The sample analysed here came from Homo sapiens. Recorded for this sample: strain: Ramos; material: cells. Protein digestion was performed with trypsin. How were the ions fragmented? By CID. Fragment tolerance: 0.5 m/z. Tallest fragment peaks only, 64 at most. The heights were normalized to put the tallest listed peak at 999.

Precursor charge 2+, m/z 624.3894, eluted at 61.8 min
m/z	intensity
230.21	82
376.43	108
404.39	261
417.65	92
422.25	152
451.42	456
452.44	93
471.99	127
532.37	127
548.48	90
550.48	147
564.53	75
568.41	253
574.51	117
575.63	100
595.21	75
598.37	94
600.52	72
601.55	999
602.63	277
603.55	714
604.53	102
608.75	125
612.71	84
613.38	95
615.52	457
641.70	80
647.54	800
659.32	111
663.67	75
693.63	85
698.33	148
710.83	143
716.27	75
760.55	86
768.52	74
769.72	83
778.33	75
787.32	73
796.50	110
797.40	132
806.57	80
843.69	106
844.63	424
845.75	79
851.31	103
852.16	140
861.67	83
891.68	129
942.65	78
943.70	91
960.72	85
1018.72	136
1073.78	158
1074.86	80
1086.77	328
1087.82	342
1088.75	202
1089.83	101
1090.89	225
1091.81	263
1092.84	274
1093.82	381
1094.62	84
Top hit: [+304.2071]-VGADITVLR (confidence 99%)
PTMs: a TMTpro tag on the N-terminus
Calculated monoisotopic mass: 1246.7570 Da
Explained intensity: 37%
Species: Homo sapiens
Precursor neutral mass: 1246.764 Da
Residues whose order the peaks leave open: G2-A3
Fragment matches: 601.55 is y5; 844.63 is y8; 404.39 is b1; 532.37 is b3; 647.54 is b4; 760.55 is b5; 861.67 is b6; 960.72 is b7; 1073.78 is b8; 843.69 is b6-H2O; 942.65 is b7-H2O; 376.43 is a1; 615.52 is parent-H2O++; 602.63 is y5 isotope; 845.75 is y8 isotope; 1074.86 is b8 isotope